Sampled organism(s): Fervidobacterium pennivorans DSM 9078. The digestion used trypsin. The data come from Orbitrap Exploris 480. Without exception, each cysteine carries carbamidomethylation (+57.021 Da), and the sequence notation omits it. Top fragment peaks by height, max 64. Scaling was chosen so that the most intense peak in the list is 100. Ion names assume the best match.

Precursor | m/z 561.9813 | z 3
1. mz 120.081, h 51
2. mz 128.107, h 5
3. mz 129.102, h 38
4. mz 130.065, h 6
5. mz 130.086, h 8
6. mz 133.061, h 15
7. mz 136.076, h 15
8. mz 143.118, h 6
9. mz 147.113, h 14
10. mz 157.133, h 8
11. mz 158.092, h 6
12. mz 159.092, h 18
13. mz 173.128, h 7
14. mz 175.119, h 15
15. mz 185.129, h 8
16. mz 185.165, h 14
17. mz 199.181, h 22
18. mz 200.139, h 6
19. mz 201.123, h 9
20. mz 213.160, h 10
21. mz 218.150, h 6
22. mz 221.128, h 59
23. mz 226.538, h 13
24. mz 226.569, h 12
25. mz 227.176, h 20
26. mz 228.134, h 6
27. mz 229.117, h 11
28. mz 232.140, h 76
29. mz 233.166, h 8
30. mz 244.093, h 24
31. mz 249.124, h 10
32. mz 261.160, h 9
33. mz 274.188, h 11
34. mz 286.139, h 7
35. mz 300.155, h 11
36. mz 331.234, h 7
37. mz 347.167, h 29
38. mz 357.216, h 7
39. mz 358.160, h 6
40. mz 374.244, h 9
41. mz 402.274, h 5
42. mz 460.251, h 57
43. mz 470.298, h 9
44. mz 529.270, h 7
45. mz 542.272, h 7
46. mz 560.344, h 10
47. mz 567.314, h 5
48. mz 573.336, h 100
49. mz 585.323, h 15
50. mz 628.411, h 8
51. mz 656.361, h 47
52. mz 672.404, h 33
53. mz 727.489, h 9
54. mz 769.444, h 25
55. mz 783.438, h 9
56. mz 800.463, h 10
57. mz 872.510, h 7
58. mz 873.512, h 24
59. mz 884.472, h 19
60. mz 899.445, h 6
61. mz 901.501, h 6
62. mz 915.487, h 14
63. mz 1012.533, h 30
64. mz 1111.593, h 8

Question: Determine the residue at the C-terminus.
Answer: Arginine (R)

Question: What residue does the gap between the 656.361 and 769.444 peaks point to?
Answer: The residue matching the gap of 113.083 is leucine or isoleucine (L/I), residue mass 113.084.

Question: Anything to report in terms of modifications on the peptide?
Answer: No, nothing to report.

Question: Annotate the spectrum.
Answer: y1+ 175.119 | y2+ 232.140 | y3+ 347.167 | y4+ 460.251 | y5+ 573.336 | y6+ 672.404 | y7+ 800.463 | y8+ 915.487 | b3+ 357.216 | b4+ 470.298 | b5+ 585.323 | b6+ 656.361 | b7+ 769.444 | b8+ 884.472 | b9+ 1012.533 | b10+ 1111.593 | y1-NH3+ 158.092 | y7-NH3+ 783.438 | b5-H2O+ 567.314 | int AI-CO 157.133 | int AI 185.129 | int VL-CO 185.165 | int IL-CO 199.181 | int QV-CO 200.139 | int EV-CO 201.123 | int VL 213.160 | int IL 227.176 | int QV 228.134 | int EV 229.117 | int DQ 244.093 | int LDG 286.139 | int LDA 300.155

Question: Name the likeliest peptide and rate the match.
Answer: KEVLDAIDQVILDGR (prob. 0.99)

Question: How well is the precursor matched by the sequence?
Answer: With a calculated m/z of 561.9807, the error comes to +1.1 ppm.

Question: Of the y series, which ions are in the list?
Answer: y1, y2, y3, y4, y5, y6, y7 and y8.